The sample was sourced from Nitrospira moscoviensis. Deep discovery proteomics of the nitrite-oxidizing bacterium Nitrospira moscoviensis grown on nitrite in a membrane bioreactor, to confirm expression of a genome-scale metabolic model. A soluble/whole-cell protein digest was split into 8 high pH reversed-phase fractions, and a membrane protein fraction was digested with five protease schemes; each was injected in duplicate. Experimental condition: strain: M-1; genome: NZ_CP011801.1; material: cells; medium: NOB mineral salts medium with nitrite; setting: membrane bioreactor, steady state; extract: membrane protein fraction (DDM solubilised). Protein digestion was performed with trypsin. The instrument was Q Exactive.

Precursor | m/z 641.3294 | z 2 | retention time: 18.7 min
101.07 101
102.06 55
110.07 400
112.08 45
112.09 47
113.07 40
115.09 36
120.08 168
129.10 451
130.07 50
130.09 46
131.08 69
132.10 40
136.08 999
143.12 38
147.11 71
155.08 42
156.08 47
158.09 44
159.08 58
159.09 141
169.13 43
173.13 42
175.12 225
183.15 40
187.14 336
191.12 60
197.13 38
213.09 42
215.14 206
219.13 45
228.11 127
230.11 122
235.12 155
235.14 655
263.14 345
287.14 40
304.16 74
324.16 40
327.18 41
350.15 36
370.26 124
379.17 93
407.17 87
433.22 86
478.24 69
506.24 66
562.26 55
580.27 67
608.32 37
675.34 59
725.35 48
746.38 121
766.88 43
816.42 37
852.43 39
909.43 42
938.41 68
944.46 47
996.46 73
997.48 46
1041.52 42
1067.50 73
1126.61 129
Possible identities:
  TLASYAIEGGGSR, confident
Modifications: none | Chemical formula: C54H88N16O20 | Intensity explained: 34% | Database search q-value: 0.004 | Measured neutral mass: 1280.644 Da | Peptide ends: one end was not made by the enzyme | Order not shown by the fragments: T1-L2, G9-S12
Assignments: 102.06 immonium E; 112.09 immonium R-NH3; 136.08 immonium Y; 158.09 y1-NH3; 175.12 y1; 187.14 a2; 197.13 b2-H2O; 215.14 b2; 433.22 y5; 562.26 y6; 675.34 y7; 746.38 y8; 909.43 y9; 996.46 y10; 1067.50 y11